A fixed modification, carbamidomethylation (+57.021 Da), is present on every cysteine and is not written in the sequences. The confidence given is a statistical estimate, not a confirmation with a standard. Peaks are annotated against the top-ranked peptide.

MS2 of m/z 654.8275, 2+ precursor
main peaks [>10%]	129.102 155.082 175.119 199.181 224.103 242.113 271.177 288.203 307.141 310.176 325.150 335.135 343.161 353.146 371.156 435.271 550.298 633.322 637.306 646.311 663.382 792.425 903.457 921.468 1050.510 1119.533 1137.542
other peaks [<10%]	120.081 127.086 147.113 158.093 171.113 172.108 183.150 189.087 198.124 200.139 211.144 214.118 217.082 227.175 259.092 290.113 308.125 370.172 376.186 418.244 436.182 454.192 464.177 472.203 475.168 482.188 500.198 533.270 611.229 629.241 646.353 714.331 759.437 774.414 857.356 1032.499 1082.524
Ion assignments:
ion	m/z
y(1)	175.12
y(2)	288.20
y(3)	435.27
y(4)	550.30
y(5)	663.38
y(6)	792.43
y(7)	921.47
y(8)	1050.51
y(9)	1137.54
b(1)	172.11
y(1)-NH3	158.09
y(2)-NH3	271.18
y(3)-NH3	418.24
y(4)-NH3	533.27
y(5)-NH3	646.35
y(6)-H2O	774.41
y(7)-H2O	903.46
y(8)-H2O	1032.50
y(9)-H2O	1119.53
b(2)-NH3	242.11
b(3)-H2O	370.17
b(3)-NH3	371.16
b(4)-NH3	500.20
b(5)-NH3	629.24
b(7)-NH3	857.36
parent-NH3++	646.31
int(SE-CO)	189.09
int(SE)	217.08
int(EE)	259.09
int(IDF)	376.19
int(SEEE)	475.17
Imm-F	120.08
Proposed peptide: [Carbamyl]-KSEEEIDFLR, very strong
Modifications: carbamylation on the N-terminus | Calculated mass: 1307.6357 Da | Matched intensity: 63% | Protein: Eukaryotic translation initiation factor 3 subunit L (EIF3L, Q9Y262) | Location: 207-216 | Species: Homo sapiens | Order taken from the database: none

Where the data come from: The sample under study is from Homo sapiens. Conditions of this sample: clinical group: histologically normal; time: adult; material: CD4+ T cells; extract: basic reversed-phase peptide fractionation; method: basic reversed-phase fractionation, LTQ Orbitrap Elite; fraction: 21. The peptides come from proteins digested with trypsin. Note that fragmentation was by HCD.